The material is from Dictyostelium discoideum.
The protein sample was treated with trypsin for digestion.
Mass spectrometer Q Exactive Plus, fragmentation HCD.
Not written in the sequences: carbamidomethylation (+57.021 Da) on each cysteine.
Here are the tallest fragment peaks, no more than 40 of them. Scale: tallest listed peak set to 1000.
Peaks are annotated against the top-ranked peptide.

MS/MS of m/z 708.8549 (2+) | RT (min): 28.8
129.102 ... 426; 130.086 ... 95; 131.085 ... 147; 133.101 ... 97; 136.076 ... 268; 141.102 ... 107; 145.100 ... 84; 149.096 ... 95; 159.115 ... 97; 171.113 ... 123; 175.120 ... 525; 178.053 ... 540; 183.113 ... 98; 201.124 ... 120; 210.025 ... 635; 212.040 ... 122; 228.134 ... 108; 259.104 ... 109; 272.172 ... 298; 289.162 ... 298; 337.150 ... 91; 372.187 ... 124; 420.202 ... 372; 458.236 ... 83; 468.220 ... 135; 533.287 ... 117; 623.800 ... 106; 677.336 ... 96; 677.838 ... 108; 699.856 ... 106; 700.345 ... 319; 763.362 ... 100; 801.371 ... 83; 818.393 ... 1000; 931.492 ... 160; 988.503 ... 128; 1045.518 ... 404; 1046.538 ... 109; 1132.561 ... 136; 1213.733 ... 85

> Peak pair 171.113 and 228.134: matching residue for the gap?
The difference is 57.021, which corresponds to glycine (G), residue mass 57.021.

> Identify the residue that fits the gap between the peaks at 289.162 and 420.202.
The gap amounts to 131.040; the matching residue is methionine (M) at residue mass 131.040.

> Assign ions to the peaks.
y_1 (175.120) | y_2 (289.162) | y_3 (420.202) | y_4 (533.287) | y_7 (818.393) | y_9 (988.503) | y_10 (1045.518) | y_11 (1132.561) | y_13²⁺ (623.800) | b_2 (171.113) | b_3 (228.134) | b_5 (372.187) | y_7-NH3 (801.371) | b_7-H2O (468.220) | precursor-H2O²⁺ (699.856) | precursor-NH3²⁺ (700.345) | internal GGGS (259.104)

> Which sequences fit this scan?
#1 LGGGSGGLGNNIMNR - confident, 99%

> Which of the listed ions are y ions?
y1, y2, y3, y4, y7, y9, y10, y11 and y13.

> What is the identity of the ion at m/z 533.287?
m/z 533.287 is due to y_4, that is, the last 4 residues (IMNR), charge 1+.